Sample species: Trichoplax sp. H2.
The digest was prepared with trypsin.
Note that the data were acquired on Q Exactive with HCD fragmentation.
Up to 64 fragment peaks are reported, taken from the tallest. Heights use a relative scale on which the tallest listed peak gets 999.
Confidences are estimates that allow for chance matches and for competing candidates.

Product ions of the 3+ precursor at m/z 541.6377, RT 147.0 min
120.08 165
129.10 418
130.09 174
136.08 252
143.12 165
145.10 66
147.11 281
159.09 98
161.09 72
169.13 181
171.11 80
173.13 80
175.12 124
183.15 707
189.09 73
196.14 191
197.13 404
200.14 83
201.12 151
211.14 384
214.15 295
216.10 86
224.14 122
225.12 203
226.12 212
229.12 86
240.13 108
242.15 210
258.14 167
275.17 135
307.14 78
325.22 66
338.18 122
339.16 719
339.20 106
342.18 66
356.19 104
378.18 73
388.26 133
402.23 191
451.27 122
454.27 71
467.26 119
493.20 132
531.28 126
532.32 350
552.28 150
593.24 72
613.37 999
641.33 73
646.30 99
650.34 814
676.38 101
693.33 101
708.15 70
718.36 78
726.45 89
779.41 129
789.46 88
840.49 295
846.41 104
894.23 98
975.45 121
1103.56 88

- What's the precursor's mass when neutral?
  1621.891 Da, which is the difference m/z − 1.00728 multiplied by 3.

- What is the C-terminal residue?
  Lysine, K.

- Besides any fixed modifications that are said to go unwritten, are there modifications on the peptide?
  No, there is none to report.

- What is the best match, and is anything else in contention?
  IPIPVKESIDEPSAK
Match confidence: secure, 99%

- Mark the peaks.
  y12++ (650.34) | a2 (183.15) | y1-H2O (129.10) | b2 (211.14) | y1 (147.11) | y4 (402.23) | y1-NH3 (130.09) | y2-NH3 (201.12) | y10++ (552.28) | y5 (531.28) | y9 (975.45) | y8 (846.41) | y6 (646.30) | y10 (1103.56) | y2-H2O (200.14) | int PVKE (454.27) | int PVK (325.22)
Looks chimeric with: QLNLPQIQK (2+, m/z 541.32): b2 (242.15) | y2 (275.17) | b3 (356.19) | y3 (388.26) | y5 (613.37) | y6 (726.45) | y7 (840.49)